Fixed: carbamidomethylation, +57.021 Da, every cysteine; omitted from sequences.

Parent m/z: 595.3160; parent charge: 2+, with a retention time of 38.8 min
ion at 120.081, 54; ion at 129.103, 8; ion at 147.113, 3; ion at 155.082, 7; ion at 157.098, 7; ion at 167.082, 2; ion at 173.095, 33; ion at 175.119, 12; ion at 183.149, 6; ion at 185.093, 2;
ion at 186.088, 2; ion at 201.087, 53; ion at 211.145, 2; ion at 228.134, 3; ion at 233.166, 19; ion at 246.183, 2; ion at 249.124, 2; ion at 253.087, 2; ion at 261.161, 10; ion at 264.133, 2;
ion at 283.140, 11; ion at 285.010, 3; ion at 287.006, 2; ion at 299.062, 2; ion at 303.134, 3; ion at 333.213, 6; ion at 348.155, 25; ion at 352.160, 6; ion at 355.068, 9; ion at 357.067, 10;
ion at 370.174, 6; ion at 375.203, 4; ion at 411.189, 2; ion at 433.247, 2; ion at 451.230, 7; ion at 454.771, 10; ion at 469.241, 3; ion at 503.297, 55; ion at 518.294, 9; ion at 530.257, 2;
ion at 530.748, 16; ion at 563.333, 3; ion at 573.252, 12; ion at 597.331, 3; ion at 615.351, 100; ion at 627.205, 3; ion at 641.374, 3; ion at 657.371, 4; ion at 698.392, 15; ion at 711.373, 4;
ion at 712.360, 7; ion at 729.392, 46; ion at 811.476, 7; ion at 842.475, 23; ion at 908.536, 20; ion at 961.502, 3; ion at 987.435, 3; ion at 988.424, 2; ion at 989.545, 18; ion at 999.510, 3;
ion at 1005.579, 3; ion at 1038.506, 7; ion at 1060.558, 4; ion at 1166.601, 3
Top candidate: AEFLNPGQSVK 99%
Mods: none
Formula: C53H84N14O17
Calculated monoisotopic mass: 1188.6139 Da
Matched intensity: 64%
Bond coverage: 8 of 10
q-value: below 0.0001
Species: Brucella abortus
Observed mass: 1188.617 Da
Order taken from the database: A1-E2, G7-Q8
Assigned peaks:
| m/z | ion |
|---|---|
| 147.113 | y1 |
| 246.183 | y2 |
| 333.213 | y3 |
| 518.294 | y5 |
| 615.351 | y6 |
| 729.392 | y7 |
| 842.475 | y8 |
| 989.545 | y9 |
| 201.087 | b2 |
| 348.155 | b3 |
| 129.103 | y1-H2O |
| 597.331 | y6-H2O |
| 711.373 | y7-H2O |
| 712.360 | y7-NH3 |
| 173.095 | a2 |
| 155.082 | internal PG |
| 186.088 | internal GQ |
| 228.134 | internal LN |
| 233.166 | internal FL-CO |
| 261.161 | internal FL |
| 283.140 | internal PGQ |
| 370.174 | internal PGQS |
| 375.203 | internal FLN |
| 469.241 | internal PGQSV |
| 120.081 | F immonium |

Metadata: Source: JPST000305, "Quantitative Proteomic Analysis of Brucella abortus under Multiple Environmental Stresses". Sample species: Brucella abortus. Sample details: strain: 104-M; material: cells. Protease used: trypsin. Source instrument: Q Exactive.